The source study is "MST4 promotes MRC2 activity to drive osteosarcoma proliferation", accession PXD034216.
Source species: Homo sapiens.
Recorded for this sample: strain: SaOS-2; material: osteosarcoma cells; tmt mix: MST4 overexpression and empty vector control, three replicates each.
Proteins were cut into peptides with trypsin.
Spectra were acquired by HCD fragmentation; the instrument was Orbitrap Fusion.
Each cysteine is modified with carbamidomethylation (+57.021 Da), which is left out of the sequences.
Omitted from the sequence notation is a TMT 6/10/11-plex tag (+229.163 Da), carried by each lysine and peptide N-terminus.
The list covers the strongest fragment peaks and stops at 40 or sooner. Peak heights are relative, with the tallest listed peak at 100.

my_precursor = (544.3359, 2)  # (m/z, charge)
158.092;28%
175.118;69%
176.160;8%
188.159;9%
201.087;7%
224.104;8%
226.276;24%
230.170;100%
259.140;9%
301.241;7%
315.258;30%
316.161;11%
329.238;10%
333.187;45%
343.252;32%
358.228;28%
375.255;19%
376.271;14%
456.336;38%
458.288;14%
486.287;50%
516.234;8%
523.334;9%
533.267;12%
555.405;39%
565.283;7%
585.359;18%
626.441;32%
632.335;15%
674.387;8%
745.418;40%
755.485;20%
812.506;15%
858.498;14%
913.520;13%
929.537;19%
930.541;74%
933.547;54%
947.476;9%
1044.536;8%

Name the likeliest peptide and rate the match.
ILVAEGTR
Confidence: confident, 99%

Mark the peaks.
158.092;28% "y1-NH3"
175.118;69% "y1"
176.160;8% "unassigned"
188.159;9% "unassigned"
201.087;7% "AE internal"
224.104;8% "unassigned"
226.276;24% "unassigned"
230.170;100% "tag ion"
259.140;9% "y2-NH3"
301.241;7% "unassigned"
315.258;30% "a1"
316.161;11% "y3-NH3"
329.238;10% "unassigned"
333.187;45% "y3"
343.252;32% "b1"
358.228;28% "unassigned"
375.255;19% "unassigned"
376.271;14% "unassigned"
456.336;38% "b2"
458.288;14% "unassigned"
486.287;50% "unassigned"
516.234;8% "y5-NH3"
523.334;9% "unassigned"
533.267;12% "y5"
555.405;39% "b3"
565.283;7% "unassigned"
585.359;18% "unassigned"
626.441;32% "b4"
632.335;15% "y6"
674.387;8% "unassigned"
745.418;40% "y7"
755.485;20% "b5"
812.506;15% "b6"
858.498;14% "unassigned"
913.520;13% "unassigned"
929.537;19% "unassigned"
930.541;74% "unassigned"
933.547;54% "unassigned"
947.476;9% "unassigned"
1044.536;8% "unassigned"